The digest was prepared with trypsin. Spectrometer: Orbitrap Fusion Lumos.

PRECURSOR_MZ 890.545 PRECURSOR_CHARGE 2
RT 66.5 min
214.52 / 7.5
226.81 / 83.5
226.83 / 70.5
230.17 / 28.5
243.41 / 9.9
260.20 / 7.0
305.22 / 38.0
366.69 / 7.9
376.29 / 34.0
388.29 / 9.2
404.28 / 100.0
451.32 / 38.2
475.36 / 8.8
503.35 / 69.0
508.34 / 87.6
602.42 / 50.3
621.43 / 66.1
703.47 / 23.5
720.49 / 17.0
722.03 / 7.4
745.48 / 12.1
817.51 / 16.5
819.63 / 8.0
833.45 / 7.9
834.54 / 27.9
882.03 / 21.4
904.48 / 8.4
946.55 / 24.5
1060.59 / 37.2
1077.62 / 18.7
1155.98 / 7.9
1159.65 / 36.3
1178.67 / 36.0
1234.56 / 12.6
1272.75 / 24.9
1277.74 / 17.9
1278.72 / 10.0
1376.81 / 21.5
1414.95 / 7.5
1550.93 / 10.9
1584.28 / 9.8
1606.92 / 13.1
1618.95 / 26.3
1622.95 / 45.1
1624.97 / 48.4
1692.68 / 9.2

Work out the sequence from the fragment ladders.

Precursor (2+) at m/z 890.545: neutral mass 1779.075 Da.

y series, reading in from the C-terminus, initial value water plus a proton (19.018):
y1 451.32: +432.30 = K(+304.21)
y2 508.34: +57.02 = G
y3 621.43: +113.09 = L/I
y4 720.49: +99.06 = V
y5 834.54: +114.05 = N
y7 1077.62: +243.08 = a gap that may be D + Q, or E + N (this step gives no order)
y8 1178.67: +101.05 = T
y9 1277.74: +99.07 = V
y10 1376.81: +99.07 = V
Last y -> MH+ (whole peptide): 403.27 = V with the terminal +304.21

Starting from a proton (1.007), the b series reads from the N-terminus:
b1 404.28: +403.27 = V with the terminal +304.21
b2 503.35: +99.07 = V
b3 602.42: +99.07 = V
b4 703.47: +101.05 = T
b5 817.51: +114.04 = N
b6 946.55: +129.04 = E
b7 1060.59: +114.04 = N
b8 1159.65: +99.06 = V
b9 1272.75: +113.10 = L/I
Gap from the last b ion to MH+ - H2O: 489.32 = a gap that may be G + K(+304.21) (this step gives no order)

The spectrum is assigned to (+304.21)-VVVTNENVLGK(+304.21), calculated mass 1779.075 Da. The ladders do not distinguish L from I.

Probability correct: 0.99
Fragment matches: 305.22 whole tag | 376.29 a1 | 404.28 b1 | 451.32 y1 | 475.36 a2 | 503.35 b2 | 508.34 y2 | 602.42 b3 | 621.43 y3 | 703.47 b4 | 720.49 y4 | 817.51 b5 | 834.54 y5 | 882.03 p-NH3 2+ | 946.55 b6 | 1060.59 b7 | 1077.62 y7 | 1159.65 b8 | 1178.67 y8 | 1272.75 b9 | 1277.74 y9 | 1376.81 y10